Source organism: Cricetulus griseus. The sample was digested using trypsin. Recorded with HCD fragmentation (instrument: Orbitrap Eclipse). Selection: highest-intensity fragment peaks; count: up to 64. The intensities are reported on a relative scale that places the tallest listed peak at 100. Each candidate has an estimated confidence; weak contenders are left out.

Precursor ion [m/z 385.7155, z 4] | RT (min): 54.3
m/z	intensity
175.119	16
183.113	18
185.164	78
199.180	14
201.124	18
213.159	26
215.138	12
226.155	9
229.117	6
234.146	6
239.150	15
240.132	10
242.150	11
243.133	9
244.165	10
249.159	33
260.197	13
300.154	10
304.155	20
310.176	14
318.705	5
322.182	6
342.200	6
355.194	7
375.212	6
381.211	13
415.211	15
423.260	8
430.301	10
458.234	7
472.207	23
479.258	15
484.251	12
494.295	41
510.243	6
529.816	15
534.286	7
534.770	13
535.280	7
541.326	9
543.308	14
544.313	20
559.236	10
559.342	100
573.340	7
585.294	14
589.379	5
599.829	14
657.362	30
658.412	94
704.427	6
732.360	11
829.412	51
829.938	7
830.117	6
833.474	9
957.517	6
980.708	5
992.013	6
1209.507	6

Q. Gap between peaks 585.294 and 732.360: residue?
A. Observed difference: 147.066. Matching residue: phenylalanine (F). Residue mass: 147.068.

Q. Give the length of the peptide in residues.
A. 12 residues in total.

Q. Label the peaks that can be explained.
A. 175.12 y1, 472.21 y3, 585.29 y4, 732.36 y5, 829.41 y6, 415.21 y6++, 479.26 y7++, 599.83 y9++, 243.13 b2, 342.20 b3, 534.77 y8-NH3++, 215.14 a2, 381.21 p-H2O++++

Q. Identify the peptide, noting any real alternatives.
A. IEVLQKPFIC(cam)HR
Match confidence: very high

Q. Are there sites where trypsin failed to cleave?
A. No site was missed.

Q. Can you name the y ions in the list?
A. y1, y3, y4, y5, y6, y7 and y9.

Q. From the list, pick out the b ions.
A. b2 and b3.

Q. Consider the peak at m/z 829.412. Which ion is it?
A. Peak m/z 829.412 -> y6: the last 6 residues (PFICHR), charge 1+.